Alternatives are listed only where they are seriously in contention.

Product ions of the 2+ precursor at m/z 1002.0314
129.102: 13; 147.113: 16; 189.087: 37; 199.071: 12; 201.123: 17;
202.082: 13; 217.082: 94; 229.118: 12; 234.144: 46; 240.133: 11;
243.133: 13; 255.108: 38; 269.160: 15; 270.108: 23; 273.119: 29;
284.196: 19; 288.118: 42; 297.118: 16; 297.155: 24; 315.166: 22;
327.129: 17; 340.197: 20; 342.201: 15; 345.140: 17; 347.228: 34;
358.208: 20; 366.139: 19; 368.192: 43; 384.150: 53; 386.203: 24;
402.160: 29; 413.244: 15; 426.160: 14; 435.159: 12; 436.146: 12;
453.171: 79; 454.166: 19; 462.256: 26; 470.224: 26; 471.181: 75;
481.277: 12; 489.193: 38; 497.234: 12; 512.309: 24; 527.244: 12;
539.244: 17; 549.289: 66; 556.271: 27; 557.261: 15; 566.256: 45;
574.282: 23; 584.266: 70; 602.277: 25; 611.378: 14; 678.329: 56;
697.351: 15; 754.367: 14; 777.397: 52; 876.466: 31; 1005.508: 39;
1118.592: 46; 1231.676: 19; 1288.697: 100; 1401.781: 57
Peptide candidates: unidentified

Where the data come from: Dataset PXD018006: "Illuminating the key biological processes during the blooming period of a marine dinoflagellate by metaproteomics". Sample source (organism): Prorocentrum donghaiense. Sample conditions: material: cells (field phytoplankton); setting: coastal sea, dinoflagellate bloom area; extract: tryptic peptides, high-pH reversed-phase fraction. The peptides come from proteins digested with trypsin. Instrument and fragmentation method: Q Exactive HF, HCD.